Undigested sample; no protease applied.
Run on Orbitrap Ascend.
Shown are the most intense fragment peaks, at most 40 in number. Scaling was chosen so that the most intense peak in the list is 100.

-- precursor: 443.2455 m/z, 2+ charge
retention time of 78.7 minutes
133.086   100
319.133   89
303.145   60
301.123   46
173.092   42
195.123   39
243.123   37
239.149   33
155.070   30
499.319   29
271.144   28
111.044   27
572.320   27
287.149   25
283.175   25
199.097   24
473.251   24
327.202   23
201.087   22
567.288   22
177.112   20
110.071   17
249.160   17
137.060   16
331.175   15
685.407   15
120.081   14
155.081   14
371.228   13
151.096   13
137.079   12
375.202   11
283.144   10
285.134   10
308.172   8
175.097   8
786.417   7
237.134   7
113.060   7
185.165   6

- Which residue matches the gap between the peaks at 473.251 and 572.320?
  The spacing of 99.069 matches valine (V), whose residue mass is 99.068.

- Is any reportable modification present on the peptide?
  No modifications to list.

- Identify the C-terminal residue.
  Phenylalanine, written F.

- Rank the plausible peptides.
  AEIVAVHF (almost certain, 99%)

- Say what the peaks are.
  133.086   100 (?)
319.133   89 (?)
303.145   60 (y2)
301.123   46 (?)
173.092   42 (a2)
195.123   39 (?)
243.123   37 (?)
239.149   33 (?)
155.070   30 (?)
499.319   29 (?)
271.144   28 (?)
111.044   27 (?)
572.320   27 (y5)
287.149   25 (?)
283.175   25 (?)
199.097   24 (?)
473.251   24 (y4)
327.202   23 (?)
201.087   22 (b2)
567.288   22 (?)
177.112   20 (?)
110.071   17 (immonium H)
249.160   17 (?)
137.060   16 (?)
331.175   15 (?)
685.407   15 (y6)
120.081   14 (immonium F)
155.081   14 (?)
371.228   13 (?)
151.096   13 (?)
137.079   12 (?)
375.202   11 (?)
283.144   10 (?)
285.134   10 (y2-H2O)
308.172   8 (int. AVH)
175.097   8 (?)
786.417   7 (?)
237.134   7 (?)
113.060   7 (?)
185.165   6 (?)